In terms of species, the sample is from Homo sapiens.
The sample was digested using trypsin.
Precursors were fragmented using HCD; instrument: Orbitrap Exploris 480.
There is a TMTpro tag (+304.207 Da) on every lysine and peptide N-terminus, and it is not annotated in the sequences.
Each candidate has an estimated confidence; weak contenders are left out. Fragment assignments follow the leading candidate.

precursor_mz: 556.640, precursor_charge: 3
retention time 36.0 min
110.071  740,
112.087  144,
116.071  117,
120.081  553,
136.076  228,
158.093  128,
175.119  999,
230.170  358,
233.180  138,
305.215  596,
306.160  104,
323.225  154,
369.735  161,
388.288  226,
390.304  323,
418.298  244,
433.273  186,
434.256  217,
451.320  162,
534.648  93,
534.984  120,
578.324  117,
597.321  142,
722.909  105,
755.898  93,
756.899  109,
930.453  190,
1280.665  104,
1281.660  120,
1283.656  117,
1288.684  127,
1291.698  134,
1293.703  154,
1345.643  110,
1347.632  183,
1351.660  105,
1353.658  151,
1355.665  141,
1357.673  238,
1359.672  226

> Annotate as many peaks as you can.
y1 +R	175.119
y3++ +MK	369.735
b1 +E	434.256
b2 +Y	597.321
b5 +FAD	930.453
y1-NH3	158.093
Imm-R-NH3	112.087
Imm-F	120.081
Imm-Y	136.076
tag ion	305.215

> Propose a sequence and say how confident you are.
EYFADMKR (very high)

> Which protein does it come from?
DNA topoisomerase 2-alpha (TOP2A, P11388), residues 626 to 633.

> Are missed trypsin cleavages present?
The number of missed sites is 1: after K7.

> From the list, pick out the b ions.
b1, b2 and b5.

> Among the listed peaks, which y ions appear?
y1 and y3.